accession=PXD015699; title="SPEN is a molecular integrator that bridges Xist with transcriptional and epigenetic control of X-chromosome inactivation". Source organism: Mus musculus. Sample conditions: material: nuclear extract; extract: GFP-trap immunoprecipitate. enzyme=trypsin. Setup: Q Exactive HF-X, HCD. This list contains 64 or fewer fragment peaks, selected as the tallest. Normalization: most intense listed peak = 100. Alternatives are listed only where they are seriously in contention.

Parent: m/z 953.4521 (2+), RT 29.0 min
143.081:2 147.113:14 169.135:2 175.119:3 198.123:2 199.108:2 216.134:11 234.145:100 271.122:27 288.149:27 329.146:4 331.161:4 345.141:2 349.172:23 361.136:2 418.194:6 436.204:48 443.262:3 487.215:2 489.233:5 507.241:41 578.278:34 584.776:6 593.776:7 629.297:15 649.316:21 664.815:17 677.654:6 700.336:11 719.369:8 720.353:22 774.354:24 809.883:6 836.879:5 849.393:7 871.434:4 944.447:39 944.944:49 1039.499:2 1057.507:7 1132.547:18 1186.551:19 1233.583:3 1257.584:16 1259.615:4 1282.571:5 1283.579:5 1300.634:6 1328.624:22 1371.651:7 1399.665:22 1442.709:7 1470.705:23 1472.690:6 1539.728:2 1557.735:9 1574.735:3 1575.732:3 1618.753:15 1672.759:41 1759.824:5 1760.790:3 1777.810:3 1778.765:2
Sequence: MRPSSNTPVSEAAAASDSK, 99%
Modified residues: none
Error: -0.1 ppm
Intensity explained: 91%
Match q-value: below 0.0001
Observed mass: 1904.890 Da
Residues the ladder does not order: M1-R2, P3-N6, P8-S10
Fragment annotation: y1 147.113; y2 234.145; y3 349.172; y4 436.204; y5 507.241; y6 578.278; y7 649.316; y8 720.353; y9 849.393; y12 1132.547; y13 1233.583; y17 1618.753; y17++ 809.883; b2 288.149; b7 774.354; b10 1057.507; b11 1186.551; b11++ 593.776; b12 1257.584; b12++ 629.297; b13 1328.624; b13++ 664.815; b14 1399.665; b14++ 700.336; b15 1470.705; b16 1557.735; b17 1672.759; b17++ 836.879; y2-H2O 216.134; y3-H2O 331.161; y4-H2O 418.194; y5-H2O 489.233; b2-NH3 271.122; b10-H2O 1039.499; b11-H2O++ 584.776; b16-H2O 1539.728; a13 1300.634; a15 1442.709; prec-H2O++ 944.447; prec-NH3++ 944.944; internal AA 143.081; internal TP 199.108; internal AASD 345.141; internal ASDS 361.136; internal PSSNT 487.215